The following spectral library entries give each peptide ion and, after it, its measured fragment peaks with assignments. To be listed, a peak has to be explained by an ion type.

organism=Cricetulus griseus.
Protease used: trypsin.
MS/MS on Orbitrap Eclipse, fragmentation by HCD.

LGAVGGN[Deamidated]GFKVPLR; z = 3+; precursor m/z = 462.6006
* 171.112	66 "b2"
* 175.118	52 "y1"
* 242.150	36 "b3"
* 385.254	49 "y3"
* 484.327	21 "y4"
* 523.295	100 "y10^2"
* 572.830	75 "y11^2"
* 608.345	19 "y12^2"
* 608.847	27 "y12^2 13C"
* 612.418	26 "y5"
* 636.850	87 "y13^2"
* 1045.576	40 "y10"
Conf.: fairly high

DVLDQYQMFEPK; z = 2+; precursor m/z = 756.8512
* 187.108	100 "a2"
* 215.102	71 "b2"
* 244.165	52 "y2"
* 651.311	22 "y5"
* 779.367	14 "y6"
* 942.444	35 "y7"
* 1070.503	17 "y8"
* 1185.504	41 "y9"
Conf.: high

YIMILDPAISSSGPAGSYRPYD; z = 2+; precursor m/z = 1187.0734
* 169.098	3 "PA internal"
* 217.136	14 "IM-CO internal"
* 245.132	14 "IM internal"
* 249.159	23 "a2"
* 277.154	56 "b2"
* 282.181	3 "PAI internal"
* 284.124	4 "DPA internal"
* 342.201	4 "ILD internal"
* 358.216	9 "IMI internal"
* 394.158	7 "y3"
* 408.193	56 "b3"
* 471.298	3 "IMIL internal"
* 473.242	16 "MILD internal"
* 493.284	12 "a4"
* 521.276	27 "b4"
* 550.261	4 "y4"
* 606.366	4 "a5"
* 634.364	7 "b5"
* 713.317	4 "y5"
* 749.391	10 "b6"
* 812.882	10 "y16^2"
* 857.377	6 "y7"
* 917.477	6 "b8"
* 1025.464	9 "y9"
* 1030.555	3 "b9"
* 1082.487	11 "y10"
* 1169.516	10 "y11"
* 1256.549	15 "y12"
* 1343.581	49 "y13"
* 1456.658	10 "y14"
* 1527.701	4 "y15"
* 1606.757	5 "y16-H2O"
* 1624.759	100 "y16"
* 1739.790	38 "y17"
* 1852.863	22 "y18"
* 1965.965	3 "y19"
* 1966.967	4 "y19 13C"
* 1979.974	4 "b19"
Conf.: high